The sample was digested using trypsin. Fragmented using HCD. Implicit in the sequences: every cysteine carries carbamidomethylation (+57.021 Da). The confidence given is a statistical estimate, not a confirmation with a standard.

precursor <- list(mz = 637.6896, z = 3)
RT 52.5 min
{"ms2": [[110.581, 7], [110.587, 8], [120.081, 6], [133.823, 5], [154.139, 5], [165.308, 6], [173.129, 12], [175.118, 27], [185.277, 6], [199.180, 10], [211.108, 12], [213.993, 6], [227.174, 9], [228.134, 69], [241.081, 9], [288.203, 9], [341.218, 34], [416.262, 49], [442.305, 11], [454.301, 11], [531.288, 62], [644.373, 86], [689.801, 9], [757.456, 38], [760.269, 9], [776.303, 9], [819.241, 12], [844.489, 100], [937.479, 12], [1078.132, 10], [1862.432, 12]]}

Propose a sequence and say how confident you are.
VQLLEEQNLSLLDQLR
Probability correct: 0.99

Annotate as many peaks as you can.
175.118 is y1, 199.180 is int(LL-CO), 211.108 is b2-NH3, 227.174 is int(LL), 228.134 is b2, 288.203 is y2, 341.218 is b3, 416.262 is y3, 454.301 is b4, 531.288 is y4, 644.373 is y5, 757.456 is y6, 844.489 is y7